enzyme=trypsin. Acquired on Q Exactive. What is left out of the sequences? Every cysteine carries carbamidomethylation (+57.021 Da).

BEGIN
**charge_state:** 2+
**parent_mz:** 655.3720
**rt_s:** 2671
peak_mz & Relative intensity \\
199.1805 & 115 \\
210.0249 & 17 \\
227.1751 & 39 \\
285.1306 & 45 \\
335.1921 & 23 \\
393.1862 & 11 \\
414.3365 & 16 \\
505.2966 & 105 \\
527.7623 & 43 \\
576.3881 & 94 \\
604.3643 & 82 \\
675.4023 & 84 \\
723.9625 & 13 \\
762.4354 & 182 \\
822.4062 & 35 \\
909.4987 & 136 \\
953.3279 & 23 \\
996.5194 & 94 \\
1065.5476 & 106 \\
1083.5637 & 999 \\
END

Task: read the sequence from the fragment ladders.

In neutral form, the 2+ precursor at m/z 655.3720 has a mass of 1308.729 Da.

y series, C-terminal residue first, counted from water plus a proton (19.018):
y 335.1921: +316.1743 = a gap of unknown composition
y 505.2966: +170.1045 = a gap that fits A + V, or G + L/I (order open)
y 604.3643: +99.0677 = V
y 675.4023: +71.0380 = A
y 762.4354: +87.0331 = S
y 909.4987: +147.0633 = F
y 1083.5637: +174.0650 = tentatively S + S
Subtracting the last y ion from MH+: 226.17 = tentatively L/I + L/I

These singly charged ions give only part of the sequence: {226.17}{174.0650}FSAV{170.1045}{316.1743}.

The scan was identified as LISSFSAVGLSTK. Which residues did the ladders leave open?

LI accounts for the 226.17 gap (calc. 226.168).
SS accounts for the 174.0650 gap (calc. 174.064).
GL accounts for the 170.1045 gap (calc. 170.106).
STK accounts for the 316.1743 gap (calc. 316.175).
Calculated mass 1308.729 Da; observed 1308.729 Da.

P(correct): 99%
Annotation: {"y3 +STK": 335.19, "y5 +GL": 505.30, "y6 +V": 604.36, "y7 +A": 675.40, "y8 +S": 762.44, "y9 +F": 909.50, "y11 +SS": 1083.56, "b2 +LI": 227.18, "y11-H2O": 1065.55, "a2": 199.18}